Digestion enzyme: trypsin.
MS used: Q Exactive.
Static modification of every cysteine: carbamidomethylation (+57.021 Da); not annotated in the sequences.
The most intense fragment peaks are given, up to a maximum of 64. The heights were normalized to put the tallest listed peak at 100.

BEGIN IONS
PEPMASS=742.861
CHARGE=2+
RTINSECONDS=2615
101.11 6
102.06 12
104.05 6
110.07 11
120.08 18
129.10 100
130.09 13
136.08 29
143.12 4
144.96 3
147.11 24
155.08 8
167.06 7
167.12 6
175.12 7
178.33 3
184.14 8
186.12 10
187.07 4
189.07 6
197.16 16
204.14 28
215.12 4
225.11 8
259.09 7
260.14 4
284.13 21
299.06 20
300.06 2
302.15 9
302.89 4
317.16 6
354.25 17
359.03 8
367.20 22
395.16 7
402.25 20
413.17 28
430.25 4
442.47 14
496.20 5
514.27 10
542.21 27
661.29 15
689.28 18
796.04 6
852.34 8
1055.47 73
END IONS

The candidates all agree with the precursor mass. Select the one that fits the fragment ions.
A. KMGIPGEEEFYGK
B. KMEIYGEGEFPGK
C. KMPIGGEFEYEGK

Choice A (KMGIPGEEEFYGK).

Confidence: 0.99
What each peak is:
101.11 → a1
102.06 → E immonium
104.05 → M immonium
120.08 → F immonium
129.10 → y1-H2O
130.09 → y1-NH3
136.08 → Y immonium
147.11 → y1
186.12 → y2-H2O
204.14 → y2
260.14 → b2
284.13 → int. PGE
302.15 → int. MGI
317.16 → b3
367.20 → y3
402.25 → a4
413.17 → int. PGEE
430.25 → b4
514.27 → y4
542.21 → int. PGEEE
689.28 → int. PGEEEF
1055.47 → y9